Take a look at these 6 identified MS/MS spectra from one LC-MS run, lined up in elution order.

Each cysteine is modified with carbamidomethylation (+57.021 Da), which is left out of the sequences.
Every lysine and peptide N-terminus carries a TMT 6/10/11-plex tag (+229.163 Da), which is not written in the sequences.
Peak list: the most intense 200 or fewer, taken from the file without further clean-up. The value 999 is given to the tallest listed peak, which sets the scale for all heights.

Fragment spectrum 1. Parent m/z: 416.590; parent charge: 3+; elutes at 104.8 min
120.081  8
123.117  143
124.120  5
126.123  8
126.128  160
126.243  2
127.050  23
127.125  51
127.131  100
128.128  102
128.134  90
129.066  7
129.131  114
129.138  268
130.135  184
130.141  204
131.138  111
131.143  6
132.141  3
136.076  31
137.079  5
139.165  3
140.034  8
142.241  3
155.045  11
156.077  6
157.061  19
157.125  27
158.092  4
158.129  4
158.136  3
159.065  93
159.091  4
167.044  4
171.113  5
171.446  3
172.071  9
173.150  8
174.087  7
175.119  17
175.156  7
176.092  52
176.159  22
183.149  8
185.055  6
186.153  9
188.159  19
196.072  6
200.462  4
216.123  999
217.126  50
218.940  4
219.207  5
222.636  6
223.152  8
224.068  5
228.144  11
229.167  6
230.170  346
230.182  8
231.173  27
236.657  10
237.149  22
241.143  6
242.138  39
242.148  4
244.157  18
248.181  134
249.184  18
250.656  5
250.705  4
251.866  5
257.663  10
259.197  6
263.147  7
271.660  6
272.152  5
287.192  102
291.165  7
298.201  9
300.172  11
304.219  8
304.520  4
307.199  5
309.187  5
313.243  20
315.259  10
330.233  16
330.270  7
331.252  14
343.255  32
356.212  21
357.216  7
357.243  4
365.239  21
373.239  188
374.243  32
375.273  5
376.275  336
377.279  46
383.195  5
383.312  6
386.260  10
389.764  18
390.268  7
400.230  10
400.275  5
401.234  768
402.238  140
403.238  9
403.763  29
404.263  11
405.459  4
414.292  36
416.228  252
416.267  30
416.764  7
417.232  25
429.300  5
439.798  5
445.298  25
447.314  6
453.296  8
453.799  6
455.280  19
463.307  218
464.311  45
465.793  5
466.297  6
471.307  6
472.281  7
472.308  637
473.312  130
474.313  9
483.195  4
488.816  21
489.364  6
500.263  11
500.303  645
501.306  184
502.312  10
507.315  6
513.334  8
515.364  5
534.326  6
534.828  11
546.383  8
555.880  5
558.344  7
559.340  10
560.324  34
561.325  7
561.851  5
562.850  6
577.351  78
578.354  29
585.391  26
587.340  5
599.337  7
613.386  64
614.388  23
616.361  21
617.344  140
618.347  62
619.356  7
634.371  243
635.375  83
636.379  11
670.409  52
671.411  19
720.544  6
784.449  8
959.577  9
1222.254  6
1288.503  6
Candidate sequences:
1) GNVLGNSK selected as M+1 (confidence 99%)
Intensity explained: 69%
Backbone bonds with an ion: 7 of 7
Fragment matches:
126.123 reporter ion
126.128 reporter ion
127.125 reporter ion
127.131 reporter ion
128.128 reporter ion
128.134 reporter ion
129.131 reporter ion
129.138 reporter ion
130.135 reporter ion
130.141 reporter ion
131.138 reporter ion
131.143 reporter ion
132.141 reporter ion M+1
171.113 internal LG
172.071 internal GN
223.152 y2-H2O 2+
230.170 cleaved tag
231.173 cleaved tag M+1
259.197 a1
287.192 b1
373.239 a2
374.243 a2 M+1
376.275 y1
377.279 y1 M+1
401.234 b2
402.238 b2 M+1
403.238 b2 M+2
445.298 y2-H2O
463.307 y2
464.311 y2 M+1
472.308 a3
473.312 a3 M+1
474.313 a3 M+2
500.303 b3
501.306 b3 M+1
502.312 b3 M+2
559.340 y3-H2O
560.324 y3-NH3
561.325 y3-NH3 M+1
577.351 y3
578.354 y3 M+1
585.391 a4
613.386 b4
614.388 b4 M+1
616.361 y4-H2O
617.344 y4-NH3
618.347 y4-NH3 M+1
619.356 y4-NH3 M+2
634.371 y4
635.375 y4 M+1
636.379 y4 M+2
670.409 b5
671.411 b5 M+1
784.449 b6

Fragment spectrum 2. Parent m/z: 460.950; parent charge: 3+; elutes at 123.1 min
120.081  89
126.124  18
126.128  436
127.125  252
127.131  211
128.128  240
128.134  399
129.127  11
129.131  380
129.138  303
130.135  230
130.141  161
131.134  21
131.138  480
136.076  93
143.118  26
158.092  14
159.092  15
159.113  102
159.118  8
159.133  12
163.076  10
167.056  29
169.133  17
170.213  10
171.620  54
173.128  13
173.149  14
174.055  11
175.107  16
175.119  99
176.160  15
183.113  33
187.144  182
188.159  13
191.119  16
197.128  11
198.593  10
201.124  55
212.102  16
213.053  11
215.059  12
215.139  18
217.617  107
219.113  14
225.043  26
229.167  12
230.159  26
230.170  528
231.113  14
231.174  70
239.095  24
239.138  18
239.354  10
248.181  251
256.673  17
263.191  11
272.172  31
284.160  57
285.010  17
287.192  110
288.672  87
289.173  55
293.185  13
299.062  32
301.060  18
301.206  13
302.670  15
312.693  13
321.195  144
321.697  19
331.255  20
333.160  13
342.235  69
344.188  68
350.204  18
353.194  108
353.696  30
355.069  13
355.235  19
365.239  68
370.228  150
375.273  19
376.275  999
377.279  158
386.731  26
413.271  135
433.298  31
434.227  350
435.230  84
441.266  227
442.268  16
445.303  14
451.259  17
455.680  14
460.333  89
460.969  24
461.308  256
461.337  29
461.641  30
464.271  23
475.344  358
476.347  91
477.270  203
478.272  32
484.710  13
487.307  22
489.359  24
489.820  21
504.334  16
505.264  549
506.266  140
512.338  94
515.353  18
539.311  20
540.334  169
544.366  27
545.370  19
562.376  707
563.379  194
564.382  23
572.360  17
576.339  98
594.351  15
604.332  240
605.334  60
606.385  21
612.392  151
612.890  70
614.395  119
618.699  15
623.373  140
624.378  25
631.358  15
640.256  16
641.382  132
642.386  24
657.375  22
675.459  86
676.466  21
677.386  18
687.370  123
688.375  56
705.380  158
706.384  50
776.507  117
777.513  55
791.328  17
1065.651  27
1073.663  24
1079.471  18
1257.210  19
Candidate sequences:
1) GM(+15.99)AVTISVK selected as M+1 (confidence 99%)
Intensity explained: 72%
Backbone bonds with an ion: 8 of 8
Fragment matches:
126.124 reporter ion
126.128 reporter ion
127.125 reporter ion
127.131 reporter ion
128.128 reporter ion
128.134 reporter ion
129.127 reporter ion
129.131 reporter ion
129.138 reporter ion
130.135 reporter ion
130.141 reporter ion
131.134 reporter ion
131.138 reporter ion
173.128 internal VT-CO
183.113 internal VT-H2O
187.144 internal TI-CO
197.128 internal TI-H2O
201.124 internal VT
215.139 internal TI
230.170 cleaved tag
231.174 cleaved tag M+1
287.192 b1
370.228 b2-CH4SO
376.275 y1
377.279 y1 M+1
434.227 b2
435.230 b2 M+1
441.266 b3-CH4SO
442.268 b3-CH4SO M+1
475.344 y2
476.347 y2 M+1
477.270 a3
478.272 a3 M+1
505.264 b3
506.266 b3 M+1
540.334 b4-CH4SO
544.366 y3-H2O
545.370 y3-H2O M+1
562.376 y3
563.379 y3 M+1
564.382 y3 M+2
576.339 a4
604.332 b4
605.334 b4 M+1
641.382 b5-CH4SO
642.386 b5-CH4SO M+1
675.459 y4
676.466 y4 M+1
677.386 a5
687.370 b5-H2O
688.375 b5-H2O M+1
705.380 b5
706.384 b5 M+1
776.507 y5
777.513 y5 M+1

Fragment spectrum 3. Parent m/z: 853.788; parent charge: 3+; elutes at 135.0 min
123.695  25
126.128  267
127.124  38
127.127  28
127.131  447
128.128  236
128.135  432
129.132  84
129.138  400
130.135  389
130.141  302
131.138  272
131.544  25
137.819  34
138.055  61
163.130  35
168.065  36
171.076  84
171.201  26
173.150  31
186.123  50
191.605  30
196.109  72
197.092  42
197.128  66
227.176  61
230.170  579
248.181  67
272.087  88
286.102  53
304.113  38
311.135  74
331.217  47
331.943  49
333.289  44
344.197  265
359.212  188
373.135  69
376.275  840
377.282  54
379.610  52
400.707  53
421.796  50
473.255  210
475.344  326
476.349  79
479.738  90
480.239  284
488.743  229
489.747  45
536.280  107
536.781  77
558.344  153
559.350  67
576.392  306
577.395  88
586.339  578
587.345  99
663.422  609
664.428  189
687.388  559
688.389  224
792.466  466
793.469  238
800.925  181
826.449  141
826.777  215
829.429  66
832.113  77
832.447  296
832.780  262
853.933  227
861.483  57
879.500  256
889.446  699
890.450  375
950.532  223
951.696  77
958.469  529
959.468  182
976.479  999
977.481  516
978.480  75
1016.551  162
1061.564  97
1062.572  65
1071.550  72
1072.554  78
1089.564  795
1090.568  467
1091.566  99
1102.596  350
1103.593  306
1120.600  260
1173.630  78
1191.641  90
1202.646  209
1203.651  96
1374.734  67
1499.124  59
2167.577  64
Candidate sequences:
1) ENITSDSLLTASM(+15.99)ASESTVK selected as M+1 (confidence 90%)
Intensity explained: 80%
Backbone bonds with an ion: 16 of 19
Fragment matches:
126.128 reporter ion
127.124 reporter ion
127.127 reporter ion
127.131 reporter ion
128.128 reporter ion
128.135 reporter ion
129.132 reporter ion
129.138 reporter ion
130.135 reporter ion
130.141 reporter ion
131.138 reporter ion
227.176 internal LL
230.170 cleaved tag
286.102 internal TSD-H2O
304.113 internal TSD
331.217 a1
359.212 b1
376.275 y1
377.282 y1 M+1
473.255 b2
475.344 y2
476.349 y2 M+1
558.344 a3
559.350 a3 M+1
576.392 y3
577.395 y3 M+1
586.339 b3
587.345 b3 M+1
663.422 y4
664.428 y4 M+1
687.388 b4
688.389 b4 M+1
792.466 y5
793.469 y5 M+1
826.449 y14-H2O 2+
832.113 precursor-CH4SO 3+
832.447 precursor-CH4SO 3+ M+1
832.780 precursor-CH4SO 3+ M+2
861.483 y6-H2O
879.500 y6
889.446 b6
890.450 b6 M+1
950.532 y7
958.469 b7-H2O
959.468 b7-H2O M+1
976.479 b7
977.481 b7 M+1
978.480 b7 M+2
1061.564 a8
1062.572 a8 M+1
1071.550 b8-H2O
1072.554 b8-H2O M+1
1089.564 b8
1090.568 b8 M+1
1091.566 b8 M+2
1120.600 y9-CH4SO
1191.641 y10-CH4SO
1202.646 b9
1203.651 b9 M+1
1374.734 b11

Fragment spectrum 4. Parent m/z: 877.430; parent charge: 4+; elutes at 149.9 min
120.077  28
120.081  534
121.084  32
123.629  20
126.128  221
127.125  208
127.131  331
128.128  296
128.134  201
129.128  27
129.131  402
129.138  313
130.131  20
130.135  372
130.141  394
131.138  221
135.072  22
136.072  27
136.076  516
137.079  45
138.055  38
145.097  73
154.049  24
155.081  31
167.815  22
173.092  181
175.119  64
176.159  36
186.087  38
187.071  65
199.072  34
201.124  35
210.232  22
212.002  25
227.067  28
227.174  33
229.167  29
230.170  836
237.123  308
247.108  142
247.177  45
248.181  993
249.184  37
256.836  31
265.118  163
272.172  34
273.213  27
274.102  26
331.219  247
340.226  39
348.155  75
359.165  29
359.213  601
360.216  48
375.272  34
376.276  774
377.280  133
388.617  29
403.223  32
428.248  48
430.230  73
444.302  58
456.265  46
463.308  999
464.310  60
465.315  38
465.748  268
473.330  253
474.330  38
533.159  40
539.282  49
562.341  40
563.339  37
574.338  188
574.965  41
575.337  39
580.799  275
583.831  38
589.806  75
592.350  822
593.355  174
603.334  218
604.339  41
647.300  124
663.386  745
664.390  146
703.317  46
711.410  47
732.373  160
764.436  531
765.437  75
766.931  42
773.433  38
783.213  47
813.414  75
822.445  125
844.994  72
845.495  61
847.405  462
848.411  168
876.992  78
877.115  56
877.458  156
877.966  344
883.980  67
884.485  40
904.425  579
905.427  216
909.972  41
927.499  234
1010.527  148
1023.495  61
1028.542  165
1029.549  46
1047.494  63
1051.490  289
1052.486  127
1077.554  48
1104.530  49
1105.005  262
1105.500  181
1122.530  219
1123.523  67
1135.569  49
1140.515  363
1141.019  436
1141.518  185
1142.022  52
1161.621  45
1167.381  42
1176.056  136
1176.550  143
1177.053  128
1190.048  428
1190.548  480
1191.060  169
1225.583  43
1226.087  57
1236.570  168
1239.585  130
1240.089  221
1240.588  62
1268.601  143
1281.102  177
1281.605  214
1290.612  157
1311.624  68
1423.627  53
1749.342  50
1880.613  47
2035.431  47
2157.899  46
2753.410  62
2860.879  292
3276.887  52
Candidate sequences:
1) EPFEDGFANGEESTPTRDAVVTYTAESK selected as M+1 (confidence 99%)
Intensity explained: 75%
Backbone bonds with an ion: 21 of 27
Fragment matches:
120.081 imm. F
121.084 imm. F M+1
126.128 reporter ion
127.125 reporter ion
127.131 reporter ion
128.128 reporter ion
128.134 reporter ion
129.128 reporter ion
129.131 reporter ion
129.138 reporter ion
130.131 reporter ion
130.135 reporter ion
130.141 reporter ion
131.138 reporter ion
136.076 imm. Y
137.079 imm. Y M+1
145.097 internal TA-CO
155.081 internal TA-H2O
173.092 internal TA
186.087 internal AN
187.071 internal GE
201.124 internal VT
230.170 cleaved tag
237.123 internal TY-CO
247.108 internal TY-H2O
265.118 internal TY
331.219 a1
359.213 b1
360.216 b1 M+1
376.276 y1
377.280 y1 M+1
456.265 b2
463.308 y2
464.310 y2 M+1
465.315 y2 M+2
574.338 y3-H2O
575.337 y3-H2O M+1
592.350 y3
593.355 y3 M+1
603.334 b3
604.339 b3 M+1
663.386 y4
664.390 y4 M+1
732.373 b4
764.436 y5
765.437 y5 M+1
847.405 b5
848.411 b5 M+1
883.980 y14 2+
884.485 y14 2+ M+1
904.425 b6
905.427 b6 M+1
927.499 y6
1010.527 y7-H2O
1023.495 a7
1028.542 y7
1029.549 y7 M+1
1047.494 b17 2+
1051.490 b7
1052.486 b7 M+1
1105.005 b18 2+
1105.500 b18 2+ M+1
1122.530 b8
1135.569 y19 2+
1140.515 b19 2+
1141.019 b19 2+ M+1
1141.518 b19 2+ M+2
1142.022 b19 2+ M+3
1190.048 b20 2+
1190.548 b20 2+ M+1
1191.060 b20 2+ M+2
1236.570 b9
1239.585 b21 2+
1240.089 b21 2+ M+1
1240.588 b21 2+ M+2
1281.102 b22-H2O 2+
1281.605 b22-H2O 2+ M+1

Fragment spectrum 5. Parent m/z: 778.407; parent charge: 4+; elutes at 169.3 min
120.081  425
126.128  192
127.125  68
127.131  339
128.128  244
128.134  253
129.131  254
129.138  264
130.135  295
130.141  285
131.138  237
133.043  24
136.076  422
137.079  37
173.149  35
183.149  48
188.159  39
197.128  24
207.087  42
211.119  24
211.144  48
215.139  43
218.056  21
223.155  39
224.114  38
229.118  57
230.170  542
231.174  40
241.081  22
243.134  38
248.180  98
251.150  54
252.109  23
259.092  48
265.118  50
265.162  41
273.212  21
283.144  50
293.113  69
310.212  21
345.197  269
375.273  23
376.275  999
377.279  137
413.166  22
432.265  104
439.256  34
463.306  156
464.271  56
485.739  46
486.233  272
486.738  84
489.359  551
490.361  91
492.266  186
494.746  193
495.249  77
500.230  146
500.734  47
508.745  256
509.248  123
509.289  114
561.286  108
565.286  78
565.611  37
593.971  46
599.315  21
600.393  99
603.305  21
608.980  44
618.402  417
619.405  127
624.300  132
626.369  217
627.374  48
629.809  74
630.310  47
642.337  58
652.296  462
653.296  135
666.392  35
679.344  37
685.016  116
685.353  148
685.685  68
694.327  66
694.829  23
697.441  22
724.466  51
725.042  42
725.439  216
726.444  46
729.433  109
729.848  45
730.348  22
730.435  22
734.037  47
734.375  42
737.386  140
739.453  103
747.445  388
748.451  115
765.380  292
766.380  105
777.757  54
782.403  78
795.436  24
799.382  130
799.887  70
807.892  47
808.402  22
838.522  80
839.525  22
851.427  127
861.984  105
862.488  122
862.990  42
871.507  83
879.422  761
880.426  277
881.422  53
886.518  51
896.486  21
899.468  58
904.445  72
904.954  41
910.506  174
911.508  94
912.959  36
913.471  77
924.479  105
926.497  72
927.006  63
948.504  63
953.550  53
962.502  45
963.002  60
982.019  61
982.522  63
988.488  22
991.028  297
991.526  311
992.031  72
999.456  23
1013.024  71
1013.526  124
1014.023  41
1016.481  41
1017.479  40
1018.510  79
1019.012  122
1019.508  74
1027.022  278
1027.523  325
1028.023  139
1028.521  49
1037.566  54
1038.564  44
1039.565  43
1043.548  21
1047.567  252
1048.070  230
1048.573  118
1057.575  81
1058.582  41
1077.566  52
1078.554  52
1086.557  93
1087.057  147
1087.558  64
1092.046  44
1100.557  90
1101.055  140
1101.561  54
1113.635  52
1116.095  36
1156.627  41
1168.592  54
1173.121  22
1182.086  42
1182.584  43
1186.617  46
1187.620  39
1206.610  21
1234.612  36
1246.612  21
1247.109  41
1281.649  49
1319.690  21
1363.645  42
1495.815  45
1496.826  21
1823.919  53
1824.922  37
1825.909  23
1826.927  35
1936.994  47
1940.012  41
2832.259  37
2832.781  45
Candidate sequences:
1) DFCLNHLEEARPLVEFYEEIK selected as M+1 (confidence 99%)
Intensity explained: 79%
Backbone bonds with an ion: 19 of 20
Fragment matches:
120.081 imm. F
126.128 reporter ion
127.125 reporter ion
127.131 reporter ion
128.128 reporter ion
128.134 reporter ion
129.131 reporter ion
129.138 reporter ion
130.135 reporter ion
130.141 reporter ion
131.138 reporter ion
133.043 imm. C(cam)
136.076 imm. Y
137.079 imm. Y M+1
183.149 internal PL-CO
211.144 internal PL
215.139 internal LE-CO
223.155 internal HL-CO
224.114 internal NH-CO
229.118 internal VE
230.170 cleaved tag
231.174 cleaved tag M+1
241.081 internal EE-H2O
243.134 internal LE
251.150 internal HL
252.109 internal NH
259.092 internal EE
265.118 internal YE-CO
293.113 internal YE
310.212 internal PLV
345.197 b1
376.275 y1
377.279 y1 M+1
439.256 internal PLVE
464.271 a2
486.233 internal EEAR
489.359 y2
490.361 y2 M+1
492.266 b2
500.230 b6-NH3 2+
500.734 b6-NH3 2+ M+1
508.745 b6 2+
509.248 b6 2+ M+1
565.286 b7 2+
600.393 y3-H2O
608.980 b13 3+
618.402 y3
619.405 y3 M+1
624.300 a3
629.809 b8 2+
630.310 b8 2+ M+1
652.296 b3
653.296 b3 M+1
685.016 b15 3+
685.353 b15 3+ M+1
685.685 b15 3+ M+2
694.327 b9 2+
694.829 b9 2+ M+1
729.433 y4-H2O
729.848 b10 2+
730.348 b10 2+ M+1
730.435 y4-H2O M+1
734.037 b16 3+
734.375 b16 3+ M+1
737.386 a4
747.445 y4
748.451 y4 M+1
765.380 b4
766.380 b4 M+1
799.382 b11-NH3 2+
799.887 b11-NH3 2+ M+1
807.892 b11 2+
851.427 a5
861.984 y12 2+
862.488 y12 2+ M+1
862.990 y12 2+ M+2
879.422 b5
880.426 b5 M+1
881.422 b5 M+2
904.445 b13-NH3 2+
904.954 b13-NH3 2+ M+1
910.506 y5
911.508 y5 M+1
912.959 b13 2+
926.497 y13 2+
927.006 y13 2+ M+1
962.502 b14 2+
963.002 b14 2+ M+1
982.019 y14-H2O 2+
982.522 y14-H2O 2+ M+1
988.488 a6
991.028 y14 2+
991.526 y14 2+ M+1
992.031 y14 2+ M+2
999.456 b6-NH3
1016.481 b6
1017.479 b6 M+1
1018.510 b15-NH3 2+
1019.012 b15-NH3 2+ M+1
1019.508 b15-NH3 2+ M+2
1027.022 b15 2+
1027.523 b15 2+ M+1
1028.023 b15 2+ M+2
1028.521 b15 2+ M+3
1047.567 y15 2+
1048.070 y15 2+ M+1
1048.573 y15 2+ M+2
1057.575 y6
1058.582 y6 M+1
1092.046 b16-NH3 2+
1100.557 b16 2+
1101.055 b16 2+ M+1
1101.561 b16 2+ M+2
1116.095 y16 2+
1173.121 y17 2+
1182.086 b17 2+
1182.584 b17 2+ M+1
1186.617 y7
1187.620 y7 M+1
1246.612 b18 2+
1247.109 b18 2+ M+1
1495.815 y10
1496.826 y10 M+1

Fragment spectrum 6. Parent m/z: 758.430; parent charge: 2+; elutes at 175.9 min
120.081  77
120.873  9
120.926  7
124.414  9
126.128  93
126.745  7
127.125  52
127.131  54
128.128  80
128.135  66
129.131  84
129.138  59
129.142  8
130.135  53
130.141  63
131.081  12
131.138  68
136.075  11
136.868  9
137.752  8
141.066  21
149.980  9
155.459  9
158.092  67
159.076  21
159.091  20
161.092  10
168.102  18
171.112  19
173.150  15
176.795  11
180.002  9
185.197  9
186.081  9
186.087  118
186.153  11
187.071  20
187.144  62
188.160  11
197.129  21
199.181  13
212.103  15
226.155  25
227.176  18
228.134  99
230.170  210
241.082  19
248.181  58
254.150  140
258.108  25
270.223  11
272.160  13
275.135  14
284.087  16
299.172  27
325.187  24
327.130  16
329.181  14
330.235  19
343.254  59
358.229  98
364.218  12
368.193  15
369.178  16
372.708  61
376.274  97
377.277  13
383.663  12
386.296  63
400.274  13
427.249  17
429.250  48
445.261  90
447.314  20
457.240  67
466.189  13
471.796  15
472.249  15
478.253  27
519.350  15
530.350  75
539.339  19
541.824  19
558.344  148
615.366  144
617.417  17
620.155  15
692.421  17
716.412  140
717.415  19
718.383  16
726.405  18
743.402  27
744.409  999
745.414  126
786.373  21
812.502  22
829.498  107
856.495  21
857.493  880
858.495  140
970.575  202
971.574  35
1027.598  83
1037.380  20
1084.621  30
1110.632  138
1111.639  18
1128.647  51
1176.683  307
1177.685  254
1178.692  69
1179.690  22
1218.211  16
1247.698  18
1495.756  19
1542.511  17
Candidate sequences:
1) QSLGELIGTLNAA (confidence 99%)
Intensity explained: 71%
Backbone bonds with an ion: 11 of 12
Fragment matches:
126.128 reporter ion
127.125 reporter ion
127.131 reporter ion
128.128 reporter ion
128.135 reporter ion
129.131 reporter ion
129.138 reporter ion
129.142 reporter ion
130.135 reporter ion
130.141 reporter ion
131.081 internal GT-CO
131.138 reporter ion
141.066 internal GT-H2O
158.092 internal NA-CO
159.076 internal GT
161.092 y2
171.112 internal LG
186.087 internal NA
187.071 internal GE
199.181 internal LI-CO
227.176 internal LI
228.134 internal LN
230.170 cleaved tag
254.150 internal IGT-H2O
258.108 y3-NH3
272.160 internal IGT
275.135 y3
299.172 internal LNA
329.181 internal TLN
330.235 a1
358.229 b1
427.249 b2-H2O
445.261 b2
530.350 a3
558.344 b3
615.366 b4
716.412 a5
717.415 a5 M+1
726.405 b5-H2O
744.409 b5
745.414 b5 M+1
829.498 a6
857.493 b6
858.495 b6 M+1
970.575 b7
971.574 b7 M+1
1027.598 b8
1110.632 b9-H2O
1111.639 b9-H2O M+1
1128.647 b9

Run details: Organism(s): Homo sapiens. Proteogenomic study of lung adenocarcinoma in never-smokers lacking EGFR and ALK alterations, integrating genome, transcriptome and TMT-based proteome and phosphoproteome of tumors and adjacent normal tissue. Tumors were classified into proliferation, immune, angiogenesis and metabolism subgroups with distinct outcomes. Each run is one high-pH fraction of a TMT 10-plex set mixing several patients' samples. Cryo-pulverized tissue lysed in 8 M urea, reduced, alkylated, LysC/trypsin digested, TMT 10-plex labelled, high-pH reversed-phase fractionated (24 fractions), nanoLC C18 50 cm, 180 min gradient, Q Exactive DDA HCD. Conditions of this sample: material: lung tissue; clinical group: never-smoker lung adenocarcinoma without EGFR or ALK alteration; extract: tryptic peptides, high-pH reversed-phase fraction, global proteome; fraction: 11. The proteins were cleaved with trypsin. The instrument in this experiment was Q Exactive; ions were fragmented by HCD.